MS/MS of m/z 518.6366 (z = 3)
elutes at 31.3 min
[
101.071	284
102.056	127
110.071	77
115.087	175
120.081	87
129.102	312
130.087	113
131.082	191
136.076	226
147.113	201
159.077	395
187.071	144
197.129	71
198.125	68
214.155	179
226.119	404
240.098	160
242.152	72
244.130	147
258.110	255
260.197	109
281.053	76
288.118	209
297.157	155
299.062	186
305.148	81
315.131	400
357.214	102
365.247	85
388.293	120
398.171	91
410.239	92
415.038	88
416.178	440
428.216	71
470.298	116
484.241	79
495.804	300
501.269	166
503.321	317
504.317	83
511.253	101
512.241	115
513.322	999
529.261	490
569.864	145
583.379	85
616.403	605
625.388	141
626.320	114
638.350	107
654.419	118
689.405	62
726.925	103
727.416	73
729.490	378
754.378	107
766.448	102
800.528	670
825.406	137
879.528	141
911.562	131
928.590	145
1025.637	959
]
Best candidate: TGEQIPQALIDKIK
ID confidence: confident
PTMs: none
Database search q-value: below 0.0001
Protein: Dipeptidyl carboxypeptidase (Celly_2846, F0RBL3)
Protein positions: 550-563
Protein's organism: Cellulophaga lytica
Measured neutral mass: 1552.888 Da
Matched peaks:
- 101.071: Q immonium
- 102.056: E immonium
- 129.102: y1-H2O
- 130.087: y1-NH3
- 131.082: a2
- 147.113: y1
- 159.077: b2
- 187.071: GE internal
- 198.125: PQ-CO internal
- 214.155: QI-CO internal
- 226.119: PQ internal
- 240.098: EQ-H2O internal
- 242.152: QI internal
- 244.130: DK internal
- 258.110: EQ internal
- 260.197: y2
- 288.118: b3
- 297.157: PQA internal
- 315.131: GEQ internal
- 357.214: IDK internal
- 365.247: y6++
- 388.293: y3
- 398.171: b4-H2O
- 410.239: IPQA internal
- 416.178: b4
- 428.216: GEQI internal
- 470.298: LIDK internal
- 501.269: a5
- 503.321: y4
- 504.317: y9-H2O++
- 511.253: b5-H2O
- 512.241: b5-NH3
- 513.322: y9++
- 529.261: b5
- 569.864: y10++
- 616.403: y5
- 625.388: y11-NH3++
- 626.320: b6
- 638.350: PQALID internal
- 689.405: y12-H2O++
- 726.925: y13++
- 729.490: y6
- 754.378: b7
- 800.528: y7
- 825.406: b8
- 911.562: y8-NH3
- 928.590: y8
- 1025.637: y9

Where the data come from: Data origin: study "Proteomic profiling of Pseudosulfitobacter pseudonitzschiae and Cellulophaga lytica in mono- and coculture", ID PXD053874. Organisms in this study: Cellulophaga lytica and Pseudosulfitobacter pseudonitzschiae. The sample: material: cells from agar colonies; medium: RMAR agar (1.2% agar). The proteins were cleaved with trypsin. MS instrument: Orbitrap Exploris 480 | fragmentation: HCD.